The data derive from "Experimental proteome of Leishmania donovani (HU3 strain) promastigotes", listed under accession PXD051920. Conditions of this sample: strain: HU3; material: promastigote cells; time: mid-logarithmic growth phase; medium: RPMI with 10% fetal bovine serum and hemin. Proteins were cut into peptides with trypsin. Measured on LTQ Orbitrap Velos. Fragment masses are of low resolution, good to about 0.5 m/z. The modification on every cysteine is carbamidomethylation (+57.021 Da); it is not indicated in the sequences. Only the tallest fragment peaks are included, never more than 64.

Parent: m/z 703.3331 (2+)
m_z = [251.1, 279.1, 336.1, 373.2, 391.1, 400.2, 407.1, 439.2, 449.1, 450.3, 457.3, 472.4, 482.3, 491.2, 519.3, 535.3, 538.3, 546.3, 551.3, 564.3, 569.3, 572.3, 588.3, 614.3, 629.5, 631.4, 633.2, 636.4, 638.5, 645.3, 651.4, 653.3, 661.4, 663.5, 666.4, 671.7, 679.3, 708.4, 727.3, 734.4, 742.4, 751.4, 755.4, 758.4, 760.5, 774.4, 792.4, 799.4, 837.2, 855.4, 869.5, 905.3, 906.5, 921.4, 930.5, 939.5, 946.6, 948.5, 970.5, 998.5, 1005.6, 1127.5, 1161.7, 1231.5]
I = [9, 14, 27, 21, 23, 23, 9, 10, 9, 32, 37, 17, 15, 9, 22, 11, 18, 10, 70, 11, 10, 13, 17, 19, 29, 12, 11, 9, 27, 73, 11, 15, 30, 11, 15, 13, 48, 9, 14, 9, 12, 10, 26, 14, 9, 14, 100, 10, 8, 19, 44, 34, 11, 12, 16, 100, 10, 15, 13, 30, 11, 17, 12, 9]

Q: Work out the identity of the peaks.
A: 251.1 (a2+), 279.1 (b2+), 336.1 (b3+), 439.2 (a4+), 449.1 (b4-H2O+), 450.3 (y3+), 551.3 (y4+), 564.3 (y9++), 614.3 (b5+), 679.3 (y5+), 727.3 (b6+), 774.4 (y6-H2O+), 792.4 (y6+), 855.4 (b7+), 939.5 (y7+), 1127.5 (y9+), 1231.5 (b10+)

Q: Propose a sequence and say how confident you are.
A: YDGMFLQTFQR [almost certain]

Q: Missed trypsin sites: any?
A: Missed sites: 0.

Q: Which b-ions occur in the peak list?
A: b2, b3, b5, b6, b7 and b10.